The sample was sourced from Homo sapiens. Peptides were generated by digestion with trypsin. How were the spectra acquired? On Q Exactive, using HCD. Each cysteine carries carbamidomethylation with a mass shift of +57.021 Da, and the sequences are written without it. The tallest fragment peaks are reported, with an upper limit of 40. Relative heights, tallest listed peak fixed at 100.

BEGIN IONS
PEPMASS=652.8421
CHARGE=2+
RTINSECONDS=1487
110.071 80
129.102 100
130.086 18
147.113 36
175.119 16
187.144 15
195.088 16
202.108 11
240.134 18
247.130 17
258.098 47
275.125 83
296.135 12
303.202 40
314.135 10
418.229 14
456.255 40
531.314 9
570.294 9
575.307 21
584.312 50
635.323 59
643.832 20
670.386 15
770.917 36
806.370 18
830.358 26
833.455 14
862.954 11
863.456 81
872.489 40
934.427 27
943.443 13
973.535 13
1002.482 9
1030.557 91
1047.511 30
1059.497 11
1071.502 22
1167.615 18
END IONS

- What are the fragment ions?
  [(147.11, "y1"), (303.20, "y3"), (418.23, "y4"), (531.31, "y5"), (872.49, "y8"), (973.54, "y9"), (1030.56, "y10"), (1167.62, "y11"), (584.31, "y11(2+)"), (275.13, "b2"), (1002.48, "b9"), (1059.50, "b10"), (129.10, "y1-H2O"), (130.09, "y1-NH3"), (575.31, "y11-H2O(2+)"), (314.14, "b3-H2O"), (247.13, "a2"), (643.83, "prec-H2O(2+)"), (195.09, "HG internal"), (296.14, "HGT internal"), (570.29, "PMLLD internal"), (110.07, "immonium H")]

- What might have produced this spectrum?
  HHGTPMLLDGVK
Posterior probability: 99%

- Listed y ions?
  y1, y3, y4, y5, y8, y9, y10 and y11.

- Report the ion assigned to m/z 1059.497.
  At m/z 1059.497: b10, corresponding to the first 10 residues (HHGTPMLLDG), charge 1+.

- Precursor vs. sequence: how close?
  Theory gives m/z 652.8426; the error is then -0.8 ppm.